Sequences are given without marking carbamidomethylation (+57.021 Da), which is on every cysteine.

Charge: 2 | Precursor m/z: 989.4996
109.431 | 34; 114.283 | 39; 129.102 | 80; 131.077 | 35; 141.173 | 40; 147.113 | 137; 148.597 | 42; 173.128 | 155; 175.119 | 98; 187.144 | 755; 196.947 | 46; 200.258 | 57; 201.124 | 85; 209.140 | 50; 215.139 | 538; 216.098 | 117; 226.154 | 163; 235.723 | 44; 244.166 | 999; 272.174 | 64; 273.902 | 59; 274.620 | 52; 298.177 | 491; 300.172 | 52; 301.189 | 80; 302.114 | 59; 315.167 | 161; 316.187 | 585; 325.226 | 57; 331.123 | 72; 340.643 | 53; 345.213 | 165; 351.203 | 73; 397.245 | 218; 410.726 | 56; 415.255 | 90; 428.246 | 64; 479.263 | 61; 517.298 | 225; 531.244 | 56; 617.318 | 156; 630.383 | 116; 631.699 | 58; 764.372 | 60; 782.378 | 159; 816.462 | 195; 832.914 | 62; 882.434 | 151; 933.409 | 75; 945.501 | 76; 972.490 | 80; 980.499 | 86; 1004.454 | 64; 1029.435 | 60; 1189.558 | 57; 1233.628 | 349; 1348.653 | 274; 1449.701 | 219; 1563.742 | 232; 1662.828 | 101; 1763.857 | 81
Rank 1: TITVNTN[Deamidated]CKEWIATTPK (99%)
Mods: deamidation on N7
Chemical formula: C86H140N22O29S
Matched intensity: 82%
Cleavages seen: 13 of 16
Neutral mass: 1976.985 Da
Order not shown by the fragments: T1-I2, C8-K9, A13-T14
Peak assignments:
109.431 | 34 = ?; 114.283 | 39 = ?; 129.102 | 80 = y1-H2O+; 131.077 | 35 = ?; 141.173 | 40 = ?; 147.113 | 137 = y1+; 148.597 | 42 = ?; 173.128 | 155 = internal-TV-CO; 175.119 | 98 = ?; 187.144 | 755 = a2+; 196.947 | 46 = ?; 200.258 | 57 = ?; 201.124 | 85 = internal-TV; 209.140 | 50 = ?; 215.139 | 538 = b2+; 216.098 | 117 = internal-NT; 226.154 | 163 = y2-H2O+; 235.723 | 44 = ?; 244.166 | 999 = y2+; 272.174 | 64 = internal-WI-CO; 273.902 | 59 = ?; 274.620 | 52 = ?; 298.177 | 491 = b3-H2O+; 300.172 | 52 = internal-WI; 301.189 | 80 = ?; 302.114 | 59 = ?; 315.167 | 161 = internal-TVN; 316.187 | 585 = b3+; 325.226 | 57 = ?; 331.123 | 72 = internal-NTN[Deamidated]; 340.643 | 53 = ?; 345.213 | 165 = y3+; 351.203 | 73 = ?; 397.245 | 218 = b4-H2O+; 410.726 | 56 = ?; 415.255 | 90 = b4+; 428.246 | 64 = y4-H2O+; 479.263 | 61 = ?; 517.298 | 225 = y5+; 531.244 | 56 = ?; 617.318 | 156 = y10++; 630.383 | 116 = y6+; 631.699 | 58 = ?; 764.372 | 60 = ?; 782.378 | 159 = y13++; 816.462 | 195 = y7+; 832.914 | 62 = ?; 882.434 | 151 = y15++; 933.409 | 75 = ?; 945.501 | 76 = y8+; 972.490 | 80 = ?; 980.499 | 86 = prec-H2O++; 1004.454 | 64 = ?; 1029.435 | 60 = ?; 1189.558 | 57 = ?; 1233.628 | 349 = y10+; 1348.653 | 274 = y11+; 1449.701 | 219 = y12+; 1563.742 | 232 = y13+; 1662.828 | 101 = y14+; 1763.857 | 81 = y15+

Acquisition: The biological material was derived from Prevotella intermedia ATCC 25611 = DSM 20706. Experimental condition: strain: ATCC 25611. The protease here was trypsin. Source instrument: Orbitrap Fusion Lumos.